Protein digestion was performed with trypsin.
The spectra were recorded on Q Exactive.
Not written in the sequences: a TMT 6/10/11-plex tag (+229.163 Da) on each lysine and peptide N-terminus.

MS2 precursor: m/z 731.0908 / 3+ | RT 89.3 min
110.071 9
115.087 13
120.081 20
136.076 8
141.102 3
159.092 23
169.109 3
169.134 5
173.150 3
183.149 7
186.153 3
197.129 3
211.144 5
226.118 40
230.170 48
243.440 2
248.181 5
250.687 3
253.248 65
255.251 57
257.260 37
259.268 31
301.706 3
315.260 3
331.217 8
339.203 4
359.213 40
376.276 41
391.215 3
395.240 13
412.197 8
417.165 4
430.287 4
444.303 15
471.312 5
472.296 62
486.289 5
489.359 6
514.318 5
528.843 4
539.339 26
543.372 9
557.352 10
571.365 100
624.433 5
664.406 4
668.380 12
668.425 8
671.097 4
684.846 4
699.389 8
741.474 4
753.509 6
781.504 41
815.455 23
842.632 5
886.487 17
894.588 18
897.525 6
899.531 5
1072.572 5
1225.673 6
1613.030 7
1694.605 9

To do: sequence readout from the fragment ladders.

A precursor at m/z 731.0908 with charge 3+ means a neutral mass of 2190.251 Da.

The y series is read from the C-terminus and starts from water plus a proton (19.018):
y1 376.276: +357.258 = K(+229.16)
y2 539.339: +163.063 = Y
y3 668.380: +129.041 = E
y4 815.455: +147.075 = F
y5 886.487: +71.032 = A
y6 1072.572: +186.085 = W
MH+ - last y ion: 1118.69 = an unassigned stretch

b ladder as read from the N-terminus, with a proton (1.007) as the base:
b1 359.213: +358.206 = E with the terminal +229.16
b2 472.296: +113.083 = L/I
b3 571.365: +99.069 = V
b4 668.425: +97.060 = P
b5 781.504: +113.079 = L/I
b6 894.588: +113.084 = L/I

Given the precursor mass, the b ion at 894.588 and the y ion at 1072.572 break bonds that are 225.11 apart: a gap, perhaps P + Q

Together the steps give ELVPLL[gap 225.11]WAFEYK, with each open stretch written as its mass. Each L may be isoleucine.

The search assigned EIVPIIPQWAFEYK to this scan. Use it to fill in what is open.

Gap 225.11 -> PQ (225.111)
Its calculated mass is 2190.249 Da, and the precursor gives 2190.251.

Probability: 0.99
Annotation: 376.276 (y1) | 539.339 (y2) | 668.380 (y3) | 815.455 (y4) | 886.487 (y5) | 1072.572 (y6) | 359.213 (b1) | 472.296 (b2) | 571.365 (b3) | 668.425 (b4) | 781.504 (b5) | 894.588 (b6) | 331.217 (a1) | 444.303 (a2) | 543.372 (a3) | 753.509 (a5) | 169.134 (VP-CO internal) | 183.149 (PI-CO internal) | 197.129 (VP internal) | 211.144 (PI internal) | 226.118 (PQ internal) | 339.203 (IPQ internal) | 412.197 (PQW internal) | 120.081 (imm(F)) | 136.076 (imm(Y)) | 159.092 (imm(W)) | 230.170 (intact tag)